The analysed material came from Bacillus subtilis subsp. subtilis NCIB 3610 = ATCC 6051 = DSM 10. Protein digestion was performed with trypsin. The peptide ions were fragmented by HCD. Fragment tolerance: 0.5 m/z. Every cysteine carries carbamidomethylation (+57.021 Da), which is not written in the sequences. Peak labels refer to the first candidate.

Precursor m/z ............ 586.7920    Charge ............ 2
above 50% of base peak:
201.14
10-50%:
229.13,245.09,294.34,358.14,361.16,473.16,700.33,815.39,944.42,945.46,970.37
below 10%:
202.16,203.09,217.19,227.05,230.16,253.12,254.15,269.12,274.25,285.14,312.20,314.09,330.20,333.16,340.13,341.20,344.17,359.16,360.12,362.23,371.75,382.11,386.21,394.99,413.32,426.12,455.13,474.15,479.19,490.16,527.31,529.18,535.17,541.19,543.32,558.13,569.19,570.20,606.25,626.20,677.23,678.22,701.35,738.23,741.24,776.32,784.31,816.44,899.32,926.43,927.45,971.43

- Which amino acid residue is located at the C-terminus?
  R (arginine).

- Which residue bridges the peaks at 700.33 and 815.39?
  Spacing 115.06 -> aspartate (D), residue mass 115.03.

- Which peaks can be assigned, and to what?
  y2 274.25
y3 361.16
y4 490.16
y5^2+ 294.34
y6 700.33
y7 815.39
y8 944.42
b2 229.13
b3 358.14
b4 473.16
b8 899.32
y3-NH3 344.17
y5-NH3 570.20
y8-H2O 926.43
b3-H2O 340.13
b4-H2O 455.13
a2 201.14
a3 330.20
a7 784.31
a9 970.37
b3 iso1 359.16
y3 iso1 362.23
b4 iso1 474.15
y6 iso1 701.35
y7 iso1 816.44
y8 iso1 945.46

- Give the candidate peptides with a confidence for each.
  DIEDIPESVR - 0.99

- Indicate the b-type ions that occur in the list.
  b2, b3, b4 and b8.

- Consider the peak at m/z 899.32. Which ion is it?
  mz=899.32; ion=b8; description=the first 8 residues (DIEDIPES), charge 1+

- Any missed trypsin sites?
  None.